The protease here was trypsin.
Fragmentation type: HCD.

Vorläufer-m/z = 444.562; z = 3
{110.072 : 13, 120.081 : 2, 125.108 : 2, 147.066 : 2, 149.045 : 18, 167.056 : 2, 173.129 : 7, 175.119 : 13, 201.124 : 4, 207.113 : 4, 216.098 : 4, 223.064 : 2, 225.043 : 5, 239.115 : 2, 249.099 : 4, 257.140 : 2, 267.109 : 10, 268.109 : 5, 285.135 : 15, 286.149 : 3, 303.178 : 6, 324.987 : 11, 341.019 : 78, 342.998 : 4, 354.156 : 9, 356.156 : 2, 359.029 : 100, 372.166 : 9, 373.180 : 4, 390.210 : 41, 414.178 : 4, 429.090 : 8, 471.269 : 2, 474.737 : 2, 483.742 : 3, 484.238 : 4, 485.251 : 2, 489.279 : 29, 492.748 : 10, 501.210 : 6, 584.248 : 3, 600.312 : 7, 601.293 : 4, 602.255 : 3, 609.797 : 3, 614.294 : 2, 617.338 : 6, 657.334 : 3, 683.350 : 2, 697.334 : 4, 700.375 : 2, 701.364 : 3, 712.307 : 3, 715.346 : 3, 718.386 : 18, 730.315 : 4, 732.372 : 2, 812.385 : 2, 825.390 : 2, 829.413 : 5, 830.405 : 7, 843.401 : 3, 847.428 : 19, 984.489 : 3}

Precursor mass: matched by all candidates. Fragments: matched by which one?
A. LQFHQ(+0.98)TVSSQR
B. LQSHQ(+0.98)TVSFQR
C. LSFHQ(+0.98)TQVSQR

Candidate C, LSFHQ(+0.98)TQVSQR.

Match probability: 99%
Marked peaks:
  390.210 y3
  489.279 y4
  847.428 y7
  718.386 y6
  285.135 internal FH
  175.119 y1
  110.072 imm. H
  492.748 y8^2
  267.109 internal HQ(+0.98)
  372.166 internal SFH
  354.156 internal SFH-H2O
  173.129 a2
  830.405 y7-NH3
  600.312 y5-NH3
  501.210 internal SFHQ(+0.98)
  303.178 y2
  617.338 y5
  829.413 y7-H2O
  484.238 y8-NH3^2
  373.180 y3-NH3
  201.124 b2
  414.178 internal FHQ(+0.98)
  216.098 internal SQ
  697.334 b6-H2O
  843.401 b7
  286.149 y2-NH3
  701.364 y6-NH3
  609.797 y10^2
  715.346 b6
  483.742 y8-H2O^2
  984.489 y8
  614.294 b5
  257.140 internal FH-CO
  700.375 y6-H2O
  485.251 b4
  120.081 imm. F
  825.390 b7-H2O
  239.115 internal HQ(+0.98)-CO
  471.269 y4-H2O